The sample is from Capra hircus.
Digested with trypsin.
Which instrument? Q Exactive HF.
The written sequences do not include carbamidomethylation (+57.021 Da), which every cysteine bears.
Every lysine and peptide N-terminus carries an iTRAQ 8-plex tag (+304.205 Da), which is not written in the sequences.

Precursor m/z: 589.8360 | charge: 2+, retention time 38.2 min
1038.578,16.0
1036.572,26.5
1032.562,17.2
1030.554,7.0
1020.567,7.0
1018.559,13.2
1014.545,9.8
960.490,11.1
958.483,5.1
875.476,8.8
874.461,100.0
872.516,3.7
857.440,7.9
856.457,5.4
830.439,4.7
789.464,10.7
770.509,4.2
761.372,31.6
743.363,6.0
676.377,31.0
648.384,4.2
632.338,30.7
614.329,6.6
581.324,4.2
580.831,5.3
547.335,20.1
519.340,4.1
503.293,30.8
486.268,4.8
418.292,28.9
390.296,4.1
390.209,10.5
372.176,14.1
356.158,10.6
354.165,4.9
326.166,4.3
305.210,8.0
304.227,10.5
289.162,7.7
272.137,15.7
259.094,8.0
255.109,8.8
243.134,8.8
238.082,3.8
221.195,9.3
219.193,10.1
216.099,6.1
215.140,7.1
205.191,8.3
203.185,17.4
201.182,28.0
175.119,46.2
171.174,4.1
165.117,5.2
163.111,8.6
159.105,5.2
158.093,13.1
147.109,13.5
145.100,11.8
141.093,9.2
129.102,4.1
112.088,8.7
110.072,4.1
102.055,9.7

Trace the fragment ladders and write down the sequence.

The precursor at m/z 589.8360 with charge 2+ has a neutral mass of 1177.657 Da.

y series, reading in from the C-terminus, initial value water plus a proton (19.018):
y1 175.119: +156.101 = R
y2 289.162: +114.043 = N
y3 390.209: +101.047 = T
y4 503.293: +113.084 = L/I
y5 632.338: +129.045 = E
y6 761.372: +129.034 = E
What remains between the final y ion and the whole peptide (MH+)? 417.29 = L/I with the terminal +304.21

Reading the b ions from the N-terminus, with a proton (1.007) as the start:
b1 418.292: +417.285 = L/I with the terminal +304.21
b2 547.335: +129.043 = E
b3 676.377: +129.042 = E
b4 789.464: +113.087 = L/I
Delta (MH+ - H2O - last b): 371.19 = an unresolved gap

Peptide matched to the spectrum: LEELTNR, computed mass 1177.661 Da. The masses do not tell L from I, so that choice is not read from the ladders.

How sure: high
Labelled peaks: 102.055 (Imm-E); 112.088 (Imm-R-NH3); 158.093 (y1-NH3); 175.119 (y1); 272.137 (y2-NH3); 289.162 (y2); 305.210 (cleaved tag); 354.165 (int. EEL-H2O); 372.176 (int. EEL); 390.209 (y3); 390.296 (a1); 418.292 (b1); 486.268 (y4-NH3); 503.293 (y4); 519.340 (a2); 547.335 (b2); 580.831 (precursor-H2O^2+); 581.324 (precursor-NH3^2+); 614.329 (y5-H2O); 632.338 (y5); 648.384 (a3); 676.377 (b3); 743.363 (y6-H2O); 761.372 (y6); 789.464 (b4); 872.516 (b5-H2O)